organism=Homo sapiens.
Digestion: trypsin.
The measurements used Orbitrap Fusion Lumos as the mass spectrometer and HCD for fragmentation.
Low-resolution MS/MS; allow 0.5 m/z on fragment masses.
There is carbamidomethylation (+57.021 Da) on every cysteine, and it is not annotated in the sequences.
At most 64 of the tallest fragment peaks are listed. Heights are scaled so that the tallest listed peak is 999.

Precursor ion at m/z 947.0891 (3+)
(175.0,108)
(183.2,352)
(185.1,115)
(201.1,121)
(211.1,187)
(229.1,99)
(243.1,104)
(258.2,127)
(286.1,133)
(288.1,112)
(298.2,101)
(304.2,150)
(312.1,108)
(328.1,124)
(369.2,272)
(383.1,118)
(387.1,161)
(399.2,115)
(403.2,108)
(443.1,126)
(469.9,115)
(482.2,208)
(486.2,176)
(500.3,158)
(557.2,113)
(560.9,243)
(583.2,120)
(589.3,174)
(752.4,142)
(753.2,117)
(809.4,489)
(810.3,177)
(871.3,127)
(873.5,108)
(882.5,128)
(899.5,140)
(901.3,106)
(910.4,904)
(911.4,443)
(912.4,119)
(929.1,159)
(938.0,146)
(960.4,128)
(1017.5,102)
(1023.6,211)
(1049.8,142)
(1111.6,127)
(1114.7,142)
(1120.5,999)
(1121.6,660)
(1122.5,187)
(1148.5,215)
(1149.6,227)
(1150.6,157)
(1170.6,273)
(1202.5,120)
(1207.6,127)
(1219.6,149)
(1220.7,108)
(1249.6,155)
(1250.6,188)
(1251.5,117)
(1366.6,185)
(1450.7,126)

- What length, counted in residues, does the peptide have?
  Length: 25 residues.

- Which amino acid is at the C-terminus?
  The residue is arginine (R).

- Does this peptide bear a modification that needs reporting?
  No, nothing to report.

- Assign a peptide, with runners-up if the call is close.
  DAVTLTWCEPDDDGGSPITGYWVER
Confidence: confident

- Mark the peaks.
  y1 at 175.0, a3 at 258.2, b3 at 286.1, y2 at 304.2, b4-18 at 369.2, b4 at 387.1, y3 at 403.2, b5-18 at 482.2, b5 at 500.3, y9(2+) at 560.9, b6-18 at 583.2, y4 at 589.3, y5 at 752.4, y6 at 809.4, y6 iso1 at 810.3, y16-18(2+) at 873.5, y16(2+) at 882.5, y7 at 910.4, y7 iso1 at 911.4, y17-18(2+) at 938.0, y8 at 1023.6, y9 at 1120.5, y9 iso1 at 1121.6, y20(2+) at 1170.6, y10 at 1207.6

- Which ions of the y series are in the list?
  y1, y2, y3, y4, y5, y6, y7, y8, y9, y10, y16 and y20.

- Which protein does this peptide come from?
  Titin (TTN, Q8WZ42), residues 14824 to 14848.

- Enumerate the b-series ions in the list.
  b3, b4 and b5.

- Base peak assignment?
  It is y9 at m/z 1120.5: the last 9 residues (PITGYWVER), charge 1+.